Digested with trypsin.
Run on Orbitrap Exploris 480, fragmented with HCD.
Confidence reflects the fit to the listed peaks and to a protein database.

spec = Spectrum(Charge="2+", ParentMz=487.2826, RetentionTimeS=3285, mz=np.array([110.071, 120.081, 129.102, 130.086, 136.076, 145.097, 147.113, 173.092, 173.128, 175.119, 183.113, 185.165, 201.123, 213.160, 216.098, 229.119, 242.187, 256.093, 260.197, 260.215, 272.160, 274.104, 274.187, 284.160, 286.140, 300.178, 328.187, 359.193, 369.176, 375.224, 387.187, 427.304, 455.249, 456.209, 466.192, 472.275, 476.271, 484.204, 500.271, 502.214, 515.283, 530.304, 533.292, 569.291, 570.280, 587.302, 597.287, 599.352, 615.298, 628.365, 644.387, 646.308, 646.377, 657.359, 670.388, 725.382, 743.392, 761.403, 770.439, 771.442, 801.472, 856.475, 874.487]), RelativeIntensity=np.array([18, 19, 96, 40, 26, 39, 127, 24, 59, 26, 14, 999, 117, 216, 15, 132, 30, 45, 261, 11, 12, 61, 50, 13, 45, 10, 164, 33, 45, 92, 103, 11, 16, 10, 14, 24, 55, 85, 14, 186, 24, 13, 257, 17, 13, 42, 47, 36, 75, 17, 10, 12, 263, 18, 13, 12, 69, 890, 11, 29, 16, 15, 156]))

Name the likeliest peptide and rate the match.
VIDLGTDIK
Match probability: 99%

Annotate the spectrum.
y1-18 129.102 | y1-17 130.086 | y1 147.113 | a2 185.165 | ID-28 internal 201.123 | b2 213.160 | ID internal 229.119 | y2-18 242.187 | GTD-18 internal 256.093 | y2 260.197 | LGT internal 272.160 | GTD internal 274.104 | DLG internal 286.140 | b3 328.187 | y3 375.224 | DLGT internal 387.187 | y4 476.271 | y5-18 515.283 | y5 533.292 | y6-18 628.365 | y6 646.377 | y7-18 743.392 | y7 761.403 | y8-18 856.475 | y8 874.487

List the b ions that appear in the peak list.
b2 and b3.